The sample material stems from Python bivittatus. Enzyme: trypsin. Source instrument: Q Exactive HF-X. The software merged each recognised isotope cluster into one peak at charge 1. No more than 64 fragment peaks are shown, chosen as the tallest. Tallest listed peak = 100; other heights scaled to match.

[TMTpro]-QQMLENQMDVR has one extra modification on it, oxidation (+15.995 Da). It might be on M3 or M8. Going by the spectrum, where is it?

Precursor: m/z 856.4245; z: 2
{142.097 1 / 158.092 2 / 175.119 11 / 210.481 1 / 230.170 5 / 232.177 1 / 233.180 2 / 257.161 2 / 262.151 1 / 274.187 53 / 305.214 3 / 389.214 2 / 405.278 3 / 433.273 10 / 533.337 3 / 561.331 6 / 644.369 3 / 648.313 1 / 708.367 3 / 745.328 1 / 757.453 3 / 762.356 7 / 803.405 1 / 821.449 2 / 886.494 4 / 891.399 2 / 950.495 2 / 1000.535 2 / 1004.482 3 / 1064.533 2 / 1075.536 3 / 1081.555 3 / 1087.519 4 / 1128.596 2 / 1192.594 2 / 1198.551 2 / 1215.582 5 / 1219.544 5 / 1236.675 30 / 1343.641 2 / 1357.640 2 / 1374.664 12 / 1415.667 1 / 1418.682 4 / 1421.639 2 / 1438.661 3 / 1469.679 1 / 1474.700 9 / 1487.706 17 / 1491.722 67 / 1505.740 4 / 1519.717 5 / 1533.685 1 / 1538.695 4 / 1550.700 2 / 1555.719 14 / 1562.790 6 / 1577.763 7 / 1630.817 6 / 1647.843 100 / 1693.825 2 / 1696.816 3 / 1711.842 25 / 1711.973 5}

The fragment evidence, b3 at 708.367, y6 at 762.356 and y8 at 1004.482, agrees with M3 but not with M8. M3 bears the modification, and the peptide is [TMTpro]-QQM[Oxidation]LENQMDVR.

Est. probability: 0.99
Fragment matches:
- y1-NH3, 158.092
- y1, 175.119
- y2-NH3, 257.161
- y2, 274.187
- cleaved tag, 305.214
- y3, 389.214
- a1, 405.278
- b1, 433.273
- a2, 533.337
- b2, 561.331
- b3-CH4SO, 644.369
- y5, 648.313
- b3, 708.367
- y6-NH3, 745.328
- b4-CH4SO, 757.453
- y6, 762.356
- b4, 821.449
- b5-CH4SO, 886.494
- y7, 891.399
- b5, 950.495
- b6-CH4SO, 1000.535
- y8, 1004.482
- b6, 1064.533
- y9-CH4SO, 1087.519
- b7-CH4SO, 1128.596
- b7, 1192.594
- y10-CH4SO, 1215.582
- b9-CH4SO, 1374.664
- b9-NH3, 1421.639
- b9, 1438.661
- b10-H2O, 1519.717
- parent, 1711.842